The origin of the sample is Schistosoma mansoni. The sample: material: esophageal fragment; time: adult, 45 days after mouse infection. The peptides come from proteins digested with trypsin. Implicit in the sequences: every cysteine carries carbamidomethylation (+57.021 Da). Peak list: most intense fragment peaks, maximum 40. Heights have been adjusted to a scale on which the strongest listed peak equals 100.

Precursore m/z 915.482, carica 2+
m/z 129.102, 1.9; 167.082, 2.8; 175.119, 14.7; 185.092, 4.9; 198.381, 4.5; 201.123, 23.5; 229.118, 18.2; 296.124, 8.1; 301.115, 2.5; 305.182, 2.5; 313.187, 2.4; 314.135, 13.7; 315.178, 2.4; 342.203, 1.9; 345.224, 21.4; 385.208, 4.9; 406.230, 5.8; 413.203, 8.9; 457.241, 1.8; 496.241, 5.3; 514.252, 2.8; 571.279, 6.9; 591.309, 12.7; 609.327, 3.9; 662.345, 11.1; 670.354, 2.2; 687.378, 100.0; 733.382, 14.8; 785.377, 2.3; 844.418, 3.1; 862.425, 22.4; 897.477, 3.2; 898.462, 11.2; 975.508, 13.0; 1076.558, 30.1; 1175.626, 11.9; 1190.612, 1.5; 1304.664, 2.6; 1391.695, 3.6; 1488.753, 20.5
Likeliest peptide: DILPSEVTIEAAGQTGTK
P(correct): 0.99
Modified residues: none
Calculated monoisotopic mass: 1828.9418 Da
Peak assignments: 1076.56 (y11), 201.12 (a2), 862.43 (y9), 1488.75 (y15), 229.12 (b2), 733.38 (y8), 314.14 (int(PSE)), 975.51 (y10), 591.31 (y6), 1175.63 (y12), 662.35 (y7), 413.20 (int(PSEV)), 296.12 (int(PSE-H2O)), 406.23 (y4), 185.09 (int(PS)), 385.21 (int(IEAA)), 1391.70 (y14), 844.42 (y9-H2O), 514.25 (int(PSEVT)), 167.08 (int(PS-H2O)), 1304.66 (y13), 305.18 (y3), 342.20 (b3), 129.10 (y1-H2O)